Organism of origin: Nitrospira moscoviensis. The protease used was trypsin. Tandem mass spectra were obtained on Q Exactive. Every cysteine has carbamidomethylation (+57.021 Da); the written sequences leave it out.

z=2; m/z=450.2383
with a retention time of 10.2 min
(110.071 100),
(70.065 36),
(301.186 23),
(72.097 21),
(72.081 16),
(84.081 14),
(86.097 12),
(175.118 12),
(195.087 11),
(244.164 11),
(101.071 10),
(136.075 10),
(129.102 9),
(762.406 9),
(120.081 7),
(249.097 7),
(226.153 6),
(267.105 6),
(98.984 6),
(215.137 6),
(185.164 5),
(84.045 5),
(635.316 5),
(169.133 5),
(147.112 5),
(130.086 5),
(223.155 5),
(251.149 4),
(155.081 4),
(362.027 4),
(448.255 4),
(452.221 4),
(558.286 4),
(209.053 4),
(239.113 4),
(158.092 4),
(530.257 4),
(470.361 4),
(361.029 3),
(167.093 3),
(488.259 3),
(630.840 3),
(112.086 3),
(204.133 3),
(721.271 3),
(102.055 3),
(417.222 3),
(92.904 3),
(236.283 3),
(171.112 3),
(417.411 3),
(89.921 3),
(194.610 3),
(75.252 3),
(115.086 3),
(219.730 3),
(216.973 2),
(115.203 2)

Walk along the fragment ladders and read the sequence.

Given a precursor m/z of 450.2383 and a charge of 2+, the neutral mass equals 898.462 Da.

Reading the y ions from the C-terminus, with water plus a proton (19.018) as the start:
y1 147.112: +128.094 = K
y2 244.164: +97.052 = P
y3 301.186: +57.022 = G
y4 448.255: +147.069 = F
y? 762.406: +314.151 = a gap that fits Q + W (order open)
Subtracting the last y ion from MH+: 137.06 = H

b series from the N-terminal end, starting value H+ (1.007):
b2 195.087: +194.080 = a gap that fits G + H (order open)
b? 452.221: +257.134 = a gap that fits A + W, or E + K, or R + T (order open)

Joining the ladders at b 195.087 and y 762.406: 57.02 = G

These singly charged ions give only part of the sequence: HG[gap 257.134]FGPK.

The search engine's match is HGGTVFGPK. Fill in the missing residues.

257.134 Da is GTV, whose residues add up to 257.138.
Whole peptide: calculated 898.466 Da, measured 898.462.

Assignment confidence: 0.99
Identified fragments:
147.112,y1
244.164,y2
301.186,y3
448.255,y4
762.406,y8
195.087,b2
452.221,b5
129.102,y1-H2O
130.086,y1-NH3
226.153,y2-H2O
167.093,a2
155.081,int GP
70.065,P immonium
72.081,V immonium
84.081,K-NH3 immonium
110.071,H immonium
120.081,F immonium